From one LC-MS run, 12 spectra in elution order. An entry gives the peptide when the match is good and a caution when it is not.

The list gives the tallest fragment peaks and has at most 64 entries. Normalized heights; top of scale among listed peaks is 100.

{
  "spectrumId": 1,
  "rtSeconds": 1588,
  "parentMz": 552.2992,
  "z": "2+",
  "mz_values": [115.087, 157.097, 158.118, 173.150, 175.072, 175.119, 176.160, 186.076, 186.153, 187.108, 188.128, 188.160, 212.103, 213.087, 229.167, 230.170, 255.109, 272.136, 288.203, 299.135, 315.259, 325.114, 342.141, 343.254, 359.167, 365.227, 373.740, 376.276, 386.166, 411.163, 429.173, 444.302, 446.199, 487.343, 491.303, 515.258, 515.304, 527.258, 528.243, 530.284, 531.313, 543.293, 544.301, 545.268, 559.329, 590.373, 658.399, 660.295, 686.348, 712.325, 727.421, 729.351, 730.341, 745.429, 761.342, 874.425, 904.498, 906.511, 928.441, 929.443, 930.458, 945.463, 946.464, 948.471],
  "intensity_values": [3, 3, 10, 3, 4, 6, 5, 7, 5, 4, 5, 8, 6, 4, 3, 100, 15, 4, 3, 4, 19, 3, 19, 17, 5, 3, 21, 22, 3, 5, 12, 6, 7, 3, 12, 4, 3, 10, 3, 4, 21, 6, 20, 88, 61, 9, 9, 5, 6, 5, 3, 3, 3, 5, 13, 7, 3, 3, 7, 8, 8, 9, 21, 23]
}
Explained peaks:
intact tag: 230.170
y5: 545.268
b3: 559.329
a1: 315.259
y3-NH3: 342.141
b1: 343.254
y2-NH3: 255.109
y7: 761.342
y4-NH3: 429.173
y5-H2O: 527.258
b4: 658.399
y4: 446.199
parent-H2O^2: 543.293
b2: 444.302
y1: 175.119
y3: 359.167
y6: 660.295
b5: 745.429
y2: 272.136
internal SS: 175.072
internal VS: 187.108
y5-NH3: 528.243
b5-H2O: 727.421
Likeliest peptide: [+229.1629]-ITDVSSD[-18.0106]R
Estimated probability: 0.90
Protein match: Titin (Ttn, A2ASS6); Position in protein: 20094-20101; Neutral mass: 1102.584 Da

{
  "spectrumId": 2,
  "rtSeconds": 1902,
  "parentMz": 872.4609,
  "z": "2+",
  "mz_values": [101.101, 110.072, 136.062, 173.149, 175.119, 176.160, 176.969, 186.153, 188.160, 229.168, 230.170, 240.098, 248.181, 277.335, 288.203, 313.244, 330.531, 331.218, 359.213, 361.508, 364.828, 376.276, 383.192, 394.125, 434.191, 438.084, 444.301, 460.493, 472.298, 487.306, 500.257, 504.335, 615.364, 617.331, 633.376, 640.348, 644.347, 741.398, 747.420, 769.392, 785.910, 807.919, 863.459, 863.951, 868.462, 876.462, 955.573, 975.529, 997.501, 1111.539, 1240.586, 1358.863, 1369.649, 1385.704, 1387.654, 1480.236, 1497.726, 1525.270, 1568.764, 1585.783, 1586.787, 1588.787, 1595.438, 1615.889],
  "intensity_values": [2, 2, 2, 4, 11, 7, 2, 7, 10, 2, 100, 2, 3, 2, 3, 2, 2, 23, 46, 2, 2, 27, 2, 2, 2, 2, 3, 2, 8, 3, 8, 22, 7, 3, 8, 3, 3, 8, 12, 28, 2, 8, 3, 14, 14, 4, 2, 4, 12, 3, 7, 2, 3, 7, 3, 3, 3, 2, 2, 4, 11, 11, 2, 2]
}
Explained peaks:
intact tag: 230.170
b1: 359.213
b5: 769.392
y1: 376.276
a1: 331.218
y2: 504.335
b6: 868.462
parent-NH3^2: 863.951
y4: 747.420
b7: 997.501
b2: 472.298
a5: 741.398
y3: 633.376
y3-H2O: 615.364
b9: 1240.586
y10: 1385.704
y5: 876.462
y6: 975.529
b8: 1111.539
parent-H2O^2: 863.459
y2-NH3: 487.306
a2: 444.301
b4: 640.348
Likeliest peptide: [+229.1629]-ELE[-18.0106]GEVENEQK[+229.1629]
Estimated probability: 0.70
Lower-ranked matches: [+229.1629]-ELEGE[-18.0106]VENEQK[+229.1629] [0.20]
Neutral mass: 1742.907 Da

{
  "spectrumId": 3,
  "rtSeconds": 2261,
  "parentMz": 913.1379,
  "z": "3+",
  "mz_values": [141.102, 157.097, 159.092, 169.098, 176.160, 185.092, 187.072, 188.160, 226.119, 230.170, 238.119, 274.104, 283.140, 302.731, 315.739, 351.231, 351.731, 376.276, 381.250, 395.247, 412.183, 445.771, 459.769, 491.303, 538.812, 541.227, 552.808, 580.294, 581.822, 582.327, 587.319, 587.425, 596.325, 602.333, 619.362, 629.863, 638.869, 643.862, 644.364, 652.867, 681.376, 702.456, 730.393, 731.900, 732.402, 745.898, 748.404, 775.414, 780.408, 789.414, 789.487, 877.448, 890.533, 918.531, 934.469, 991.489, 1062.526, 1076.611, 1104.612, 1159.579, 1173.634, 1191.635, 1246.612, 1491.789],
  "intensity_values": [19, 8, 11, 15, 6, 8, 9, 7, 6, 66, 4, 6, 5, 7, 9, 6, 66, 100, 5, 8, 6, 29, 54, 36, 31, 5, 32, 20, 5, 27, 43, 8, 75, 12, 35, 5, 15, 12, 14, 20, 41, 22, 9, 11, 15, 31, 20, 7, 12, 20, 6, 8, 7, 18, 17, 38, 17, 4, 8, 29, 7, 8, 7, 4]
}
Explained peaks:
y1: 376.276
b6^2: 596.325
intact tag: 230.170
b2^2: 351.731
b4^2: 459.769
b6-H2O^2: 587.319
b8^2: 681.376
y7: 991.489
y2: 491.303
y3: 619.362
b5^2: 552.808
b9^2: 745.898
y9: 1159.579
b2: 702.456
y9^2: 580.294
y4: 748.404
b10^2: 789.414
b7^2: 652.867
internal PA-CO: 141.102
b4: 918.531
y8: 1062.526
y6: 934.469
internal PA: 169.098
b7-H2O^2 M+1: 644.364
y3-NH3: 602.333
b7-H2O^2: 643.862
b10-H2O^2: 780.408
immonium W: 159.092
y4-H2O: 730.393
internal GE: 187.072
b3^2: 395.247
y5: 877.448
internal SP: 185.092
b5: 1104.612
internal SP-CO: 157.097
b1: 587.425
b6: 1191.635
b6-H2O: 1173.634
y10: 1246.612
a4: 890.533
internal PAGGE: 412.183
internal PAG: 226.119
internal GES: 274.104
b3: 789.487
internal PAGG: 283.140
internal PAGGEE: 541.227
a5: 1076.611
Likeliest peptide: [+229.1629]-K[+229.1629]DSEWSLGESPAGGEEQDK[+229.1629] at M+1
Estimated probability: 0.99
Protein match: MyBP-C slow (Mybpc1, G0YZM8); Position in protein: 57-75; Neutral mass: 2736.392 Da (M+1 peak)

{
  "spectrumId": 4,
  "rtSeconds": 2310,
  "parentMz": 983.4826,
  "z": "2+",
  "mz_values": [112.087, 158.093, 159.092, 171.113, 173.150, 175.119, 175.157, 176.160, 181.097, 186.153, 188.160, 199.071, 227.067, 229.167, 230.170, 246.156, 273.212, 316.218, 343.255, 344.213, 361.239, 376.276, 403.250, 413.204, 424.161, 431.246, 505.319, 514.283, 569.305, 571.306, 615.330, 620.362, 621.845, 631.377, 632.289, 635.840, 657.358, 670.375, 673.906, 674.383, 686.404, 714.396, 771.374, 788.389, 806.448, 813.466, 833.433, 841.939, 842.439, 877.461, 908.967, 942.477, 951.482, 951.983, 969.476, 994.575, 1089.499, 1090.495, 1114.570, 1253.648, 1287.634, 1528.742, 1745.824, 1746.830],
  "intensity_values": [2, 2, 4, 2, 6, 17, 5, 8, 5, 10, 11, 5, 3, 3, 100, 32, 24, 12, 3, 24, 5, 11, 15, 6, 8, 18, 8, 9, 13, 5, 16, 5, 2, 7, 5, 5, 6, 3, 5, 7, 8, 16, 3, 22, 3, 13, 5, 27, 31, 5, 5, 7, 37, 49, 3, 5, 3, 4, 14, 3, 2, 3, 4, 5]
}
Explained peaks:
intact tag: 230.170
parent-CH4SO^2 M+1: 951.983
parent-CH4SO^2: 951.482
b1: 344.213
y8: 788.389
b2: 431.246
b5-CH4SO: 714.396
b4-CH4SO: 615.330
a2: 403.250
b8-CH4SO: 1114.570
b6-CH4SO: 813.466
a1: 316.218
b3-CH4SO: 514.283
y7: 632.289
b6: 877.461
immonium W: 159.092
y10: 1089.499
y12: 1287.634
immonium R-NH3: 112.087
Likeliest peptide: [+229.1629]-NSM[+15.9949]TVVWDRPTVDGGS
Estimated probability: 0.65
Neutral mass: 1964.951 Da

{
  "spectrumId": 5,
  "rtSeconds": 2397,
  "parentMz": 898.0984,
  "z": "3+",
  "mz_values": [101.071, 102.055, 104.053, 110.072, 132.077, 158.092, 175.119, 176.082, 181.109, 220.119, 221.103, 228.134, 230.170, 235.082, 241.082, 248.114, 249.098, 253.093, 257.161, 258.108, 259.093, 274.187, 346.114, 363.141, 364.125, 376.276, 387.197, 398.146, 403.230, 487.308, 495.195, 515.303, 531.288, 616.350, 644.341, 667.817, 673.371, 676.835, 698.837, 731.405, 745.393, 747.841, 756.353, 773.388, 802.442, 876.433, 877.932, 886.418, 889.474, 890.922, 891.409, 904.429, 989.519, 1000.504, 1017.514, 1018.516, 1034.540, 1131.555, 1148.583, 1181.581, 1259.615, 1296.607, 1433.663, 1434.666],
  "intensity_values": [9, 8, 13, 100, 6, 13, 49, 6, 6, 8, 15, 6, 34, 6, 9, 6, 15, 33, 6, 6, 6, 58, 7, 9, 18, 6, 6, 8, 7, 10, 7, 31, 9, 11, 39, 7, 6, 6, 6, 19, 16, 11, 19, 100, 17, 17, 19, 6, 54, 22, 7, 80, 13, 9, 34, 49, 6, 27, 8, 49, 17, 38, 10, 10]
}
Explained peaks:
immonium H: 110.072
b4: 773.388
b5: 904.429
y2: 274.187
y8: 889.474
y10: 1181.581
y9: 1018.516
y1: 175.119
b3: 644.341
y11: 1296.607
b6: 1017.514
intact tag: 230.170
internal HD: 253.093
b2: 515.303
b7: 1131.555
b10^2: 756.353
y6: 731.405
a5: 876.433
b8: 1259.615
y7: 802.442
a4: 745.393
immonium M: 104.053
y1-NH3: 158.092
a6: 989.519
a3: 616.350
b10-NH3^2: 747.841
a2: 487.308
y12 M+1: 1434.666
y12: 1433.663
internal EE-H2O: 241.082
y4: 531.288
immonium Q: 101.071
immonium E: 102.055
y3: 403.230
internal NQHD: 495.195
internal EE: 259.093
internal LN: 228.134
b4^2: 387.197
y2-NH3: 257.161
internal QE: 258.108
b5-H2O: 886.418
b9^2: 698.837
Likeliest peptide: [+229.1629]-GK[+100.0160]EEMLNQHDYESASLQEVR
Estimated probability: 0.90
Protein match: Alpha-actinin-3 (Actn3, O88990); Position in protein: 425-444; Neutral mass: 2691.273 Da

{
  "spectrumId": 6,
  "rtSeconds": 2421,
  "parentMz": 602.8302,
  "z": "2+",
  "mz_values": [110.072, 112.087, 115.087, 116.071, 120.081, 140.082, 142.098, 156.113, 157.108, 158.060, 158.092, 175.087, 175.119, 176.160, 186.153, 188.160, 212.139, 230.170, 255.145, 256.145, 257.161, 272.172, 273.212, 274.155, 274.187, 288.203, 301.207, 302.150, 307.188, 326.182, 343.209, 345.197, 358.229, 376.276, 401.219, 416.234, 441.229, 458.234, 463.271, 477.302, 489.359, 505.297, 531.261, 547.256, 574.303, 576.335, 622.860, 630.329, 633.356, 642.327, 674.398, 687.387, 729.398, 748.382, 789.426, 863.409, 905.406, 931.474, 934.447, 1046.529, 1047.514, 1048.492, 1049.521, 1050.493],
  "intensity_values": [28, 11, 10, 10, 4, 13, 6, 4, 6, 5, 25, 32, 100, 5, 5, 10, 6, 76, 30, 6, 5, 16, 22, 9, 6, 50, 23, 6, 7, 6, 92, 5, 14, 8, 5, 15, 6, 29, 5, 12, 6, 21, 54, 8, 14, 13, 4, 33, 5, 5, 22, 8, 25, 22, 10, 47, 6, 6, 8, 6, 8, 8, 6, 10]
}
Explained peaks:
y1: 175.119
intact tag: 230.170
b3: 531.261
b4: 630.329
b5: 729.398
y1-NH3: 158.092
b1: 301.207
a1: 273.212
y5: 674.398
b2: 416.234
immonium R-NH3: 112.087
y6: 789.426
b6: 931.474
y2: 274.187
y1-H2O: 157.108
y2-NH3: 257.161
internal VVW[+15.9949]: 401.219
Likeliest peptide: [+229.1629]-ADDVVW[+15.9949]VR
Estimated probability: 0.90
Protein match: Aspartate--tRNA ligase, cytoplasmic (Dars1, Q922B2); Position in protein: 56-63; Neutral mass: 1203.646 Da

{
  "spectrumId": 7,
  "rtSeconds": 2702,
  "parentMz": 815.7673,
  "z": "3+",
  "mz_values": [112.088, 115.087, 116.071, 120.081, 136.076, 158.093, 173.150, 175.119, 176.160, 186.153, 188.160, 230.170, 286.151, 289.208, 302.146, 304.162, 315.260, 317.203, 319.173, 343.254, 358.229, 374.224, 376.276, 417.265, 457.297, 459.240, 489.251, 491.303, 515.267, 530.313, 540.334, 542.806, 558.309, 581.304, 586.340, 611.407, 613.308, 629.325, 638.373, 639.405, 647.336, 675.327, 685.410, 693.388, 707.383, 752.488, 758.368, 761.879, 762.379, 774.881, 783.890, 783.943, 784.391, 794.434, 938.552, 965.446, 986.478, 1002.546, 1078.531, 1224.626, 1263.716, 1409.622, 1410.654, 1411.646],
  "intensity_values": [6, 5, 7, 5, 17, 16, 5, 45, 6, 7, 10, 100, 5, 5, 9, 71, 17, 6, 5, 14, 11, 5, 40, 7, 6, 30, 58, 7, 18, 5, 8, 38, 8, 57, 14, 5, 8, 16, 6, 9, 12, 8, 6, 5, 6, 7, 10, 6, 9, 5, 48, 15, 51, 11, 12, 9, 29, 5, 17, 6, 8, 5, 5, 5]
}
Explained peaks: none
Likeliest peptide: no reliable match
Neutral mass: 2444.280 Da

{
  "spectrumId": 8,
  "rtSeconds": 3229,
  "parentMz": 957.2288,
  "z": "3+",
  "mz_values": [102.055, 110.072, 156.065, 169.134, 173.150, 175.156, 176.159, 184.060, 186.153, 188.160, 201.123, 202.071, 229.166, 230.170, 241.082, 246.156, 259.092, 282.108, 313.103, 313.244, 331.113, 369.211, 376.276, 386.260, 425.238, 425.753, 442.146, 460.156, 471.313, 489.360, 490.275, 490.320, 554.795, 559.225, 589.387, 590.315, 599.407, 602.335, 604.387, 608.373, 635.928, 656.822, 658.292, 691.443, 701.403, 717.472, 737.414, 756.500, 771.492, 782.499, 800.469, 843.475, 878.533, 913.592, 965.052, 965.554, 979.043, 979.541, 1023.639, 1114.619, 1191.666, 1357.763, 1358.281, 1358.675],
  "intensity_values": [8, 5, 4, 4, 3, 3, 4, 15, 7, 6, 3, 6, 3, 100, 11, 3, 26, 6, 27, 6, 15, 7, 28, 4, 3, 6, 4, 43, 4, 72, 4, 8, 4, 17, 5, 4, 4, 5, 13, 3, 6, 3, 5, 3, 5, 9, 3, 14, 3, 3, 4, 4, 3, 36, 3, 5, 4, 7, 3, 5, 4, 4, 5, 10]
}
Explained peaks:
intact tag: 230.170
y2: 489.360
y6: 913.592
y1: 376.276
y9^2: 756.500
y3: 604.387
y4: 717.472
immonium E: 102.055
b12^2 M+1: 979.541
y7^2: 635.928
b7: 1114.619
b12^2: 979.043
internal LQK[+229.1629]: 599.407
internal PVLD: 425.238
y8-NH3^2: 691.443
y11^2: 878.533
Likeliest peptide: [+229.1629]-TEEVVVK[+100.0160]EDLQK[+229.1629]PVLDLK[+229.1629]
Estimated probability: 0.40
Neutral mass: 2868.665 Da

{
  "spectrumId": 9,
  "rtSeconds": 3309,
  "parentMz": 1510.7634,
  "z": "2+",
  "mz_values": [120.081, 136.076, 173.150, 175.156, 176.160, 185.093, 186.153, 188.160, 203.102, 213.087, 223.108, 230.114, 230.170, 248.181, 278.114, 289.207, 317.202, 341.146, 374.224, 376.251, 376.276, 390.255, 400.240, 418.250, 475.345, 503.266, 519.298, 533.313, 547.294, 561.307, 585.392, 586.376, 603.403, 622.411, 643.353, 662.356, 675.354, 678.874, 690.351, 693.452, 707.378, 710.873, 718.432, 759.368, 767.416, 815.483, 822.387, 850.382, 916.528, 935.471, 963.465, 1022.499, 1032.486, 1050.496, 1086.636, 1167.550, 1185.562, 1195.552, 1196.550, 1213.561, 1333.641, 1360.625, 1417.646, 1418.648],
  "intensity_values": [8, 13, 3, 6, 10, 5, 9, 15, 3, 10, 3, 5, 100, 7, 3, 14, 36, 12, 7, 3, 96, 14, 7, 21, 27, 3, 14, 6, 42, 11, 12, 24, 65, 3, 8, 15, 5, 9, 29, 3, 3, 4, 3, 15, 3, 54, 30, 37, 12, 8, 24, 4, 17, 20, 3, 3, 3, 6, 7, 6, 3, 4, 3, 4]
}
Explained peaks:
intact tag: 230.170
y1: 376.276
y3: 603.403
y5: 815.483
b3: 547.294
b5: 850.382
b1: 317.202
a5: 822.387
b4: 690.351
y2: 475.345
b6: 963.465
y3-NH3: 586.376
b2: 418.250
b7: 1050.496
b7-H2O: 1032.486
a4: 662.356
a1: 289.207
a2: 390.255
a3: 519.298
immonium Y: 136.076
y6: 916.528
y3-H2O: 585.392
internal PDQ: 341.146
internal PD: 213.087
a6: 935.471
immonium F: 120.081
b8-H2O M+1: 1196.550
b2-H2O: 400.240
b8-H2O: 1195.552
b8: 1213.561
internal PD-CO: 185.093
b10 M+1: 1418.648
b9: 1360.625
a7: 1022.499
y8: 1086.636
b10: 1417.646
a8: 1185.562
internal TT: 203.102
y4: 718.432
Likeliest peptide: [+229.1629]-STEE[+14.0157]C[+57.0215]LSYFGVSETTGLTPDQVK[+229.1629]
Estimated probability: 0.50
Lower-ranked matches: [+229.1629]-STE[+14.0157]EC[+57.0215]LSYFGVSETTGLTPDQVK[+229.1629] [0.35]
Protein match: Sarcoplasmic/endoplasmic reticulum calcium ATPase 1 (Atp2a1, Q8R429); Position in protein: 8-30; Neutral mass: 3019.512 Da

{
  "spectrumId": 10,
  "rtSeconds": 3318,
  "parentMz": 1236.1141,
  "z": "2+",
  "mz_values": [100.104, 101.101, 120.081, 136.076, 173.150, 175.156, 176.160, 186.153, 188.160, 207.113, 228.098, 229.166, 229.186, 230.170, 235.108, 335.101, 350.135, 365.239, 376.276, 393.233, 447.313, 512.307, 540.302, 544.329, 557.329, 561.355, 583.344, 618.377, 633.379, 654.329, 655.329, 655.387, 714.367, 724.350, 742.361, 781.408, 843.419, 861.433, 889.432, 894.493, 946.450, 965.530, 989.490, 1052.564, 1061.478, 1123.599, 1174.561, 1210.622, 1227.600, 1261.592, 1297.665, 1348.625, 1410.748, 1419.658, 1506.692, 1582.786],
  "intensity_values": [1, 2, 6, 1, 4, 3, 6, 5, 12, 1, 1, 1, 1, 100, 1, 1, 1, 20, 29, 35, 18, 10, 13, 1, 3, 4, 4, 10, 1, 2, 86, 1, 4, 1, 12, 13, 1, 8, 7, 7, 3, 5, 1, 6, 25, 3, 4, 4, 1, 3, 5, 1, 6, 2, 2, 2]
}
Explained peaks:
intact tag: 230.170
b3: 655.329
b1: 393.233
y1: 376.276
b7: 1061.478
a1: 365.239
y2: 447.313
y5: 781.408
b2: 540.302
b4: 742.361
a2: 512.307
y4: 618.377
a5: 861.433
y6: 894.493
b5: 889.432
y8: 1052.564
y12: 1410.748
immonium F: 120.081
y11: 1297.665
y7: 965.530
y10: 1210.622
a4: 714.367
y3: 561.355
b8: 1174.561
b6: 946.450
b9: 1261.592
y9: 1123.599
y14: 1582.786
b12: 1506.692
b11: 1419.658
immonium Y: 136.076
b10: 1348.625
parent-NH3^2: 1227.600
internal SF: 235.108
b4-H2O: 724.350
internal FDS: 350.135
y3-NH3: 544.329
internal M[+31.9898]GN: 335.101
internal SF-CO: 207.113
Likeliest peptide: [+229.1629]-YFDSFGDLSSASAIM[+31.9898]GNAK[+229.1629]
Estimated probability: 0.90
Neutral mass: 2470.214 Da

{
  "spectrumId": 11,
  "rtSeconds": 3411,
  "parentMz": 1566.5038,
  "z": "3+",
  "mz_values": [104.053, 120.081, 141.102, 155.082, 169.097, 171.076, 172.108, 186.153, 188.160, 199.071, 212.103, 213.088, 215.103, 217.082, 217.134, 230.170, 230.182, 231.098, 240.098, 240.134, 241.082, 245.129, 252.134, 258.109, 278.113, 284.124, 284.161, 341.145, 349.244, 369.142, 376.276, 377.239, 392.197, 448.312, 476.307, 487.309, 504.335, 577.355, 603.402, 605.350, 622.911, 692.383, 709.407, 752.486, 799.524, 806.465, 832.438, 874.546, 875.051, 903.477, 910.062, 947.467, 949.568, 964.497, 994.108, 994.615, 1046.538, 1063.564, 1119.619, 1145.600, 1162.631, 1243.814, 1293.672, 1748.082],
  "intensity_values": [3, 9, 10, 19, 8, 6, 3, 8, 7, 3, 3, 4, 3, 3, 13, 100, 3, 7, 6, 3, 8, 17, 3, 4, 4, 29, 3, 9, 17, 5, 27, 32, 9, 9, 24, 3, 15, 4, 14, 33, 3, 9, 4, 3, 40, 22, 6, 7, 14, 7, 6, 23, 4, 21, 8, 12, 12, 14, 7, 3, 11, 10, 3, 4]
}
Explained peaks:
intact tag: 230.170
y5: 799.524
b3: 605.350
b1: 377.239
internal PGE: 284.124
y1: 376.276
b2: 476.307
internal GP: 155.082
a1: 349.244
internal PF: 245.129
y2: 504.335
y11^2 M+1: 875.051
y3: 603.402
internal PF-CO: 217.134
y14^2 M+1: 994.615
internal PA-CO: 141.102
y7: 1243.814
immonium F: 120.081
internal PFF: 392.197
b4: 692.383
internal GPGE: 341.145
a2: 448.312
y14^2: 994.108
internal PA: 169.097
y11^2: 874.546
internal TE: 231.098
internal EQ-H2O: 240.098
y12^2: 910.062
internal TE-H2O: 213.088
internal PFFISK[+229.1629]: 949.568
internal EQ: 258.109
a3: 577.355
y11: 1748.082
internal PAA: 240.134
internal DV: 215.103
internal ES-H2O: 199.071
internal GPG: 212.103
internal ES: 217.082
immonium M: 104.053
y2-NH3: 487.309
y9^2: 752.486
Likeliest peptide: [+229.1629]-FVESRDVVMTDTSITEEQAGPGEPAAPFFISK[+229.1629]PVVQK[+229.1629] at M+3
Estimated probability: 0.55
Lower-ranked matches: [+229.1629]-FVESRDVVMTDTSITEEQ[+0.9840]AGPGEPAAPFFISK[+229.1629]PVVQK[+229.1629] at M+2 [0.35]
Protein match: Titin (Ttn, A2ASS6); Position in protein: 1058-1094; Neutral mass: 4696.490 Da (M+3 peak)

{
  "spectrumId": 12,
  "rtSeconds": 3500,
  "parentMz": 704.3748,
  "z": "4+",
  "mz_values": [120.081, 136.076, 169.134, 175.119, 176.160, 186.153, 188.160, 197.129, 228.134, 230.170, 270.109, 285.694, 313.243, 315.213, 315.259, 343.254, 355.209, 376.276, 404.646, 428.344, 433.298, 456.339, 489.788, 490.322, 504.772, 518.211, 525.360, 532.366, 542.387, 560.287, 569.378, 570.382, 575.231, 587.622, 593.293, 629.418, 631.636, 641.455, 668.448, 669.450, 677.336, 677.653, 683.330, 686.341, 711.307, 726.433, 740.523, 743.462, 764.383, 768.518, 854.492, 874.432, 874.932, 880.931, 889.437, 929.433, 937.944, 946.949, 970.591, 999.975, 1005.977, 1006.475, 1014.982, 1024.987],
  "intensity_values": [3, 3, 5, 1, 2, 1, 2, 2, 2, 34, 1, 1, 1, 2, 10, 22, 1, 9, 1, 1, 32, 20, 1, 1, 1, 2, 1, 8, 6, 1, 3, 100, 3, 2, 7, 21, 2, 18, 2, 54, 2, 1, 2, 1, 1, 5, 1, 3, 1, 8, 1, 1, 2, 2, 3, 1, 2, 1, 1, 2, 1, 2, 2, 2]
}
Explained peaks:
b3: 570.382
b4: 669.450
intact tag: 230.170
y2: 433.298
b1: 343.254
y4: 629.418
b2: 456.339
a4: 641.455
a1: 315.259
y1: 376.276
b5: 768.518
y3: 532.366
a3: 542.387
internal VP-CO: 169.134
y5-NH3: 726.433
y14^2: 889.437
immonium Y: 136.076
y5: 743.462
immonium F: 120.081
y4^2: 315.213
y17-H2O^2: 1014.982
y10-H2O^2: 677.336
internal VP: 197.129
y15-H2O^2: 937.944
internal IN: 228.134
y6-NH3: 854.492
a5: 740.523
y8-H2O^2: 560.287
y10^2: 686.341
internal PGD: 270.109
y15^2: 946.949
a2: 428.344
y7: 970.591
Likeliest peptide: [+229.1629]-IINVVPGDSGVYSFEVQNPVGK[+229.1629] and a calcium ion in place of two protons (+37.947 Da), position not fixed by the fragments
Estimated probability: 0.90
Protein match: Titin (Ttn, A2ASS6); Position in protein: 8533-8554; Neutral mass: 2813.470 Da

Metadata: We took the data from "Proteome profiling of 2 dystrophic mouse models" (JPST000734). Source species: Mus musculus. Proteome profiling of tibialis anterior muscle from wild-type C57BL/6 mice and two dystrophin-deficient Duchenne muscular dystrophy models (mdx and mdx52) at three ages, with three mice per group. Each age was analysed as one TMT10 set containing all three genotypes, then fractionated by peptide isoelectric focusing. Experimental condition: strain: C57BL/6 background; material: tibialis anterior muscle; health: mixed: healthy and Duchenne muscular dystrophy models; time: 80 weeks of age; multiplexed genotypes: wild type, mdx, mdx52 (3 mice each); fraction: IEF fraction 24. The proteins were cleaved with trypsin. Setup: Q Exactive, HCD.